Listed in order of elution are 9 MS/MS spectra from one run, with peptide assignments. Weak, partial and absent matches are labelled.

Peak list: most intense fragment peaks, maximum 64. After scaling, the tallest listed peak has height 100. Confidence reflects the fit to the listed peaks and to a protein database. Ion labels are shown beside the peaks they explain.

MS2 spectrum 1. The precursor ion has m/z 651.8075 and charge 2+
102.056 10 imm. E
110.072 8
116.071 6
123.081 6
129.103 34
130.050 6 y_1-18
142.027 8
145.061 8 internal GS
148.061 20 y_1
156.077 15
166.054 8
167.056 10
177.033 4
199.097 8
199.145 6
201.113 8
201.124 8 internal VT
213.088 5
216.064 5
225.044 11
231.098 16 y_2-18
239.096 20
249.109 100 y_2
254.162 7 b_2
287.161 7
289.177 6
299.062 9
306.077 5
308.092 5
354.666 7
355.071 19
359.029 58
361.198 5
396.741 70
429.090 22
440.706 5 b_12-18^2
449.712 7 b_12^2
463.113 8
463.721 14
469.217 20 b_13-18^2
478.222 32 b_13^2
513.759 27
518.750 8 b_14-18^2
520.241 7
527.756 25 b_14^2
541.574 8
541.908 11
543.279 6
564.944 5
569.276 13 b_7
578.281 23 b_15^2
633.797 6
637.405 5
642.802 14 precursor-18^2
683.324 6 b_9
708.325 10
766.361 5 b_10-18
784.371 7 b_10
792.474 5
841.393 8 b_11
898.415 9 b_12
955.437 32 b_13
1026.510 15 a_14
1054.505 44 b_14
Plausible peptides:
1) PRGGGSGGGTGGGVTE 99%
Precursor mass error: +3.4 ppm

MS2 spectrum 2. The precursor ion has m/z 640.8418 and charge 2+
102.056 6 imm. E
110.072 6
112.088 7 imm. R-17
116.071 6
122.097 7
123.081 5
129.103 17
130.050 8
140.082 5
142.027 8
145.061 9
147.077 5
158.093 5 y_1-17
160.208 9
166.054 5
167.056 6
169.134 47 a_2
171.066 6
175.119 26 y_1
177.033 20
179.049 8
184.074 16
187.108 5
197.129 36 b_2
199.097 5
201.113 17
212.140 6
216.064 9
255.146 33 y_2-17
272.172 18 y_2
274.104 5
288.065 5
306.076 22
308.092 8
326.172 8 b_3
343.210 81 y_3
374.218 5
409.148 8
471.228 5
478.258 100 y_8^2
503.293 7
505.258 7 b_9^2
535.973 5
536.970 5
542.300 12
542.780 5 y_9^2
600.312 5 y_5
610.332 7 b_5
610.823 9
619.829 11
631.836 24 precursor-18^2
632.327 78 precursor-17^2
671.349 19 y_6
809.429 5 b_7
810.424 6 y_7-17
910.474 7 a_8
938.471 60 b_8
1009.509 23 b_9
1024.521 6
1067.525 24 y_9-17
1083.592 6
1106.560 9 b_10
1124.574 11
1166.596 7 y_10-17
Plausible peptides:
1) PVEQRAQEAPR 99%
Precursor mass error: +4.5 ppm

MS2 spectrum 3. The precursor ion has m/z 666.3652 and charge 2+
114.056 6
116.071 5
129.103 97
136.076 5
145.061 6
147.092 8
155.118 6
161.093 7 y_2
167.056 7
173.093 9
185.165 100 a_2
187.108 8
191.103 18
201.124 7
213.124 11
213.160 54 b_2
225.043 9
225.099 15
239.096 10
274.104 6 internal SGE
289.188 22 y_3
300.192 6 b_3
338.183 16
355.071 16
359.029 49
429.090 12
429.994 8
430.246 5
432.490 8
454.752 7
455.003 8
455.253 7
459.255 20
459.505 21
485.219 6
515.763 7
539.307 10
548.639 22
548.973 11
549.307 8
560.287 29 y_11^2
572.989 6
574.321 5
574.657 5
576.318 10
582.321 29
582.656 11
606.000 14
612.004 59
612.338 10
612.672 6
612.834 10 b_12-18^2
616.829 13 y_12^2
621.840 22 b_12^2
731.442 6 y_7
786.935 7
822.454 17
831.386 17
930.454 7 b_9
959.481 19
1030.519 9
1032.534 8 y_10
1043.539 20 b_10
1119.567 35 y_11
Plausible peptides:
1) VLSGEDKSNIKAA 99%
Precursor mass error: +5.0 ppm

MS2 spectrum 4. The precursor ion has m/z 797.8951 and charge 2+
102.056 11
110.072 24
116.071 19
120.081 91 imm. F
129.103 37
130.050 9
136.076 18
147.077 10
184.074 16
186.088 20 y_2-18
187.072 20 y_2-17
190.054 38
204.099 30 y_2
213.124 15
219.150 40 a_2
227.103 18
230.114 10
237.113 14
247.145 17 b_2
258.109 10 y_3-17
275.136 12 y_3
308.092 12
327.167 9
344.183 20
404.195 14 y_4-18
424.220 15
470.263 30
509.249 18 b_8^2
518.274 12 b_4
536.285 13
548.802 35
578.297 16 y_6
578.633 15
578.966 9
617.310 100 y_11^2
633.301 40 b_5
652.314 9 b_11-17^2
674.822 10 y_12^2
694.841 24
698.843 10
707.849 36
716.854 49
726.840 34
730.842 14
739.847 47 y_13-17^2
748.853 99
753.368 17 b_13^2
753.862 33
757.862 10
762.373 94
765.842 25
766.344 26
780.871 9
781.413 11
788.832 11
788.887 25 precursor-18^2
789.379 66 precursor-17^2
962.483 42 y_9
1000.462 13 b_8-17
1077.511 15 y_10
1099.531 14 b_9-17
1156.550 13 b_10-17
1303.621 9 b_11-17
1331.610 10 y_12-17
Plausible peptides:
1) VFDRDNNRVGFANA 99%
Precursor mass error: +6.8 ppm

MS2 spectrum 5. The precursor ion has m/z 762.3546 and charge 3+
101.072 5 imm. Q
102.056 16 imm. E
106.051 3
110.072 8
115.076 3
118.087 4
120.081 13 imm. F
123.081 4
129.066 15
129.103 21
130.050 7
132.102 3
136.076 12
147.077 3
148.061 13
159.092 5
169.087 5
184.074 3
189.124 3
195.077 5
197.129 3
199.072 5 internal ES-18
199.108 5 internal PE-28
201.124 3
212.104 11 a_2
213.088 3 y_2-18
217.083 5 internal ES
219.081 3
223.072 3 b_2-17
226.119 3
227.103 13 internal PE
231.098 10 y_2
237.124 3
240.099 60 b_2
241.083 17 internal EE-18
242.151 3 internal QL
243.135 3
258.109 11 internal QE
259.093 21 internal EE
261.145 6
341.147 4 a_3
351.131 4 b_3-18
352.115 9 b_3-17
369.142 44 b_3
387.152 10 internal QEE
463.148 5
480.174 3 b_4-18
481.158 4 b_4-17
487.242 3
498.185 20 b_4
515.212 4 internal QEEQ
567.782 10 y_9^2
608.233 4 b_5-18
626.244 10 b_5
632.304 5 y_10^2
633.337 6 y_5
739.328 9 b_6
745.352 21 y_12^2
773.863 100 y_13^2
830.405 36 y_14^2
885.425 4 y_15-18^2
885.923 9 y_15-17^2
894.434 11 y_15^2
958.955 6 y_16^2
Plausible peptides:
1) (pyro)-QQEEQLGPEESREEVRFPD 99%
Precursor mass error: +7.7 ppm

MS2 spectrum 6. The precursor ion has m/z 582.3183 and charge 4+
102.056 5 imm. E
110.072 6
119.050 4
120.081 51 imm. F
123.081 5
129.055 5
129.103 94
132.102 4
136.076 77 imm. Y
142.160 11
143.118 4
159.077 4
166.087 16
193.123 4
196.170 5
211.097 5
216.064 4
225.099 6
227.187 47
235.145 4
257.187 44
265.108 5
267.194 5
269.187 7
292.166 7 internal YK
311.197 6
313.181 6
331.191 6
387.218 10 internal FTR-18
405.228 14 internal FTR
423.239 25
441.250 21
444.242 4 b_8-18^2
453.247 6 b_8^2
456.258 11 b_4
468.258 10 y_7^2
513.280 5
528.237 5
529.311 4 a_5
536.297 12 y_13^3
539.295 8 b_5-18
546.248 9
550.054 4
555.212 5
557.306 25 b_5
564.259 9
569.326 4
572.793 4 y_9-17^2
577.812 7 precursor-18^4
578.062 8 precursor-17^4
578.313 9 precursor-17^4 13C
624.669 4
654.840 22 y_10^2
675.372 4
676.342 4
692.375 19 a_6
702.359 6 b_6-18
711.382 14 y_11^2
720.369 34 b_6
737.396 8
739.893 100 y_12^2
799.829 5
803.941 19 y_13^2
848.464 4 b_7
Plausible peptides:
1) RDLATYKGLFPENFTRRLE 90%
Precursor mass error: +9.1 ppm

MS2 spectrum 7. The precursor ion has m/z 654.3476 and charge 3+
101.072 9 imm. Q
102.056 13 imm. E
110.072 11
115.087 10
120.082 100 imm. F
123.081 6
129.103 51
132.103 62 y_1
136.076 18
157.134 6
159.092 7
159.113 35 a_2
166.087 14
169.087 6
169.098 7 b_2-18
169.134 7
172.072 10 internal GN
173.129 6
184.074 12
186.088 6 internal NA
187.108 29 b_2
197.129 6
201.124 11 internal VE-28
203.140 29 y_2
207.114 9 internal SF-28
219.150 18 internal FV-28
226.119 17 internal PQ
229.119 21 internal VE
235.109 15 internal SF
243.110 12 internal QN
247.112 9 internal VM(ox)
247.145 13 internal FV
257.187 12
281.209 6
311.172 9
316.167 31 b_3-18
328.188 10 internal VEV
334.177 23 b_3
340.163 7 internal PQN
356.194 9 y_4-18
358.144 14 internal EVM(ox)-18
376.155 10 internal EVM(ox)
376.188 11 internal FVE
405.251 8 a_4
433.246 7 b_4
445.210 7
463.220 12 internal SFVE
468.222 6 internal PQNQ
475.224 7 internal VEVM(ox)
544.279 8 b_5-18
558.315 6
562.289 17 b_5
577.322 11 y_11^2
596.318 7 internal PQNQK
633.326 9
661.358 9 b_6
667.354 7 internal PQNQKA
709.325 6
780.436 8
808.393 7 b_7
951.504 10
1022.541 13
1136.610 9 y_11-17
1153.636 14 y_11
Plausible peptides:
1) VSFVEVM(ox)PQNQKAIGNAL 99%
Precursor mass error: +6.2 ppm

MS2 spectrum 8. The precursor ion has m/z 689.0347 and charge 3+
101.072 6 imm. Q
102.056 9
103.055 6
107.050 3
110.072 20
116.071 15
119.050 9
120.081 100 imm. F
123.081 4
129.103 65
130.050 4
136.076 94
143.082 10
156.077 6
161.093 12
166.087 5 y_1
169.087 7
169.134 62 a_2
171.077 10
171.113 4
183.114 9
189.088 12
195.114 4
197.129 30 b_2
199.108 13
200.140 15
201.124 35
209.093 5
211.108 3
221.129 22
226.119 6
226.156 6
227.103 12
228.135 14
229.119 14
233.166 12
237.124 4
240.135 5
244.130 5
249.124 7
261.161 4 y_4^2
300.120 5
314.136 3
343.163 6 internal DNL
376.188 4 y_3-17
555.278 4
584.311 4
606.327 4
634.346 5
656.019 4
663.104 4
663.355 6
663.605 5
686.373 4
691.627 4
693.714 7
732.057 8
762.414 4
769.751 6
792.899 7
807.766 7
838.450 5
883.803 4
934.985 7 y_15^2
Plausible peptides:
1) PVFDNLM(ox)QQKLVDKNIF 60%

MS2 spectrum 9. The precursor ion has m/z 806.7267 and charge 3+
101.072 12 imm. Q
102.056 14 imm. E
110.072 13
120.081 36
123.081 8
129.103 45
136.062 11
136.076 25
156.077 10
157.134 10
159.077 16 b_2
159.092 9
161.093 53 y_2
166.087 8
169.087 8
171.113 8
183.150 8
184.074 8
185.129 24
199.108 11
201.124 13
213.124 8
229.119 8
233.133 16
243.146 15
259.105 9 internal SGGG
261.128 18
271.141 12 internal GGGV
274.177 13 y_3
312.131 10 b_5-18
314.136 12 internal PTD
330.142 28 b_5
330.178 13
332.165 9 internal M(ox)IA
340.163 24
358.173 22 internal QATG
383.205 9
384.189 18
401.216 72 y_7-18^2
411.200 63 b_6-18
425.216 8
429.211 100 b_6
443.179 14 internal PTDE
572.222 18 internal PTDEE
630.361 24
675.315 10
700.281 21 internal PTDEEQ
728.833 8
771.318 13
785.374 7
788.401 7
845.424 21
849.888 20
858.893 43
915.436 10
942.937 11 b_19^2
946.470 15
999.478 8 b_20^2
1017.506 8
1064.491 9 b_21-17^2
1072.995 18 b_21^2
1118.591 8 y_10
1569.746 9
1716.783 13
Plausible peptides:
1) ASGGGVPTDEEQATGLEREIM(ox)IAA 90%
Precursor mass error: +8.4 ppm

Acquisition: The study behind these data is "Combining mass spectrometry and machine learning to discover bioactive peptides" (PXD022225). The biological material was derived from Mus musculus. Heat-stabilized tissue extracted with 0.5% acetic acid or 6 M urea, 10 kDa MWCO filtration, C8 StageTips, no reduction/alkylation; nano-LC C18 160 min gradient on Q Exactive/QE HF, top6 HCD DDA. Sample details: material: brain; strain: C57BL/KS; genotype: Lepr db/+; health: lean control; time: age 15 weeks. The peptides under study were measured in the absence of a protease digestion step. Which fragmentation method? HCD.